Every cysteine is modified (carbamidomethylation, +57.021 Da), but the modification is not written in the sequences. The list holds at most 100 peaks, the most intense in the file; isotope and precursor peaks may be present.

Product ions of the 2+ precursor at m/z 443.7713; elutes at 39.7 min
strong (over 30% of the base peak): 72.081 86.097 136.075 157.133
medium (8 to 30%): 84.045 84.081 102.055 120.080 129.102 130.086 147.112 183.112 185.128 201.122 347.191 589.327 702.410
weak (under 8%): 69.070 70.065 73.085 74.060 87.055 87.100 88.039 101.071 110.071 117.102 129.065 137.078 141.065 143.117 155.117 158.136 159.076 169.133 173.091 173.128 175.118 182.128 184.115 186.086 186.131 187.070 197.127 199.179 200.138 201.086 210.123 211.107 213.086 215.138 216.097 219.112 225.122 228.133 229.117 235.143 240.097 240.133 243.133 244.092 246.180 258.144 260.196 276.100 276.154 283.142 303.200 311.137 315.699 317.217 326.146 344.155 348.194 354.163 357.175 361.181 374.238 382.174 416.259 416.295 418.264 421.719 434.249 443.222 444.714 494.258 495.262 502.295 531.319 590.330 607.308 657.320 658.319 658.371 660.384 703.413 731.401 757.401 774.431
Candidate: ALLSGAAGVK
Assignment confidence: near certain
Could also be: none in contention
Monoisotopic mass: 885.5284 Da; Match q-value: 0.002; Protein: Plectin b (LOC115567390, A0A671WSJ2); Protein's organism: Sparus aurata; Precursor neutral mass: 885.528 Da; Order taken from the database: A1-L2, G5-A6
Fragment matches:
86.10,imm. L/I
72.08,imm. V
157.13,a2
183.11,internal-LS-H2O
185.13,b2
147.11,y1
589.33,y7
129.10,y1-H2O
201.12,internal-LS
84.08,imm. K-NH3
702.41,y8
130.09,y1-NH3
101.07,internal-GA-CO
228.13,internal-AGV
258.14,internal-LSG
502.30,y6
590.33,y7 M+1
87.10,imm. L/I M+1
303.20,y3
703.41,y8 M+1
246.18,y2
374.24,y4
158.14,a2 M+1
240.13,internal-LSG-H2O
173.13,internal-LS-CO
184.12,internal-LS-H2O M+1
73.09,imm. V M+1
129.07,internal-GA
216.10,internal-SGA
186.13,b2 M+1

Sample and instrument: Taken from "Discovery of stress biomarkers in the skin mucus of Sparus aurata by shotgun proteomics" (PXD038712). Source organism: Sparus aurata. The sample: material: skin mucus; treatment: hypoxia. The protease here was trypsin. Mass spectrometer used: Q Exactive.